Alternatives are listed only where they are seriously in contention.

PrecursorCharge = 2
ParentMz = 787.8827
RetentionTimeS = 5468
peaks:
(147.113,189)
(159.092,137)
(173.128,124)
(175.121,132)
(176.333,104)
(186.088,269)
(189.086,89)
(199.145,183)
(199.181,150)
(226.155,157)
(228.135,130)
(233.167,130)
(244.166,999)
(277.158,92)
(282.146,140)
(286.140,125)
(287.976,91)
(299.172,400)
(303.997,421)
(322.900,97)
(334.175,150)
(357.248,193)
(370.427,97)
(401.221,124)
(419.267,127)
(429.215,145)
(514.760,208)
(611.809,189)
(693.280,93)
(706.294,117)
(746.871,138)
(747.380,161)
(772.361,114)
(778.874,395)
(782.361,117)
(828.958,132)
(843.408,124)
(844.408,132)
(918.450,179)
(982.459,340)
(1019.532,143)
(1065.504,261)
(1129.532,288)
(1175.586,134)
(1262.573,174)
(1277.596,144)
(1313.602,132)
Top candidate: QGLFFDM[Oxidation]EAYLPK - almost certain, 99%
Modifications: oxidation on M7; Calculated monoisotopic mass: 1573.7487 Da; Matched intensity: 42%; Cleavages seen: 7 of 12; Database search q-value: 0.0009; Species: Bos taurus; Order taken from the database: Q1-G2, D6-Y10
Peaks accounted for:
147.113,y1
186.088,b2
226.155,y2-H2O
244.166,y2
282.146,b3-NH3
299.172,b3
357.248,y3
429.215,b4-NH3
778.874,precursor-H2O++
982.459,y8
1129.532,y9
1313.602,b11-H2O

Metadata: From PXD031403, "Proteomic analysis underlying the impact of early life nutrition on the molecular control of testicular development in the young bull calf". Species sampled: Bos taurus. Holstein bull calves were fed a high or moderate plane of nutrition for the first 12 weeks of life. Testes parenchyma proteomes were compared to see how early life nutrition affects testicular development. The sample: material: testes parenchyma. The proteins had been digested by trypsin. Fragmentation: HCD; instrument: Q Exactive.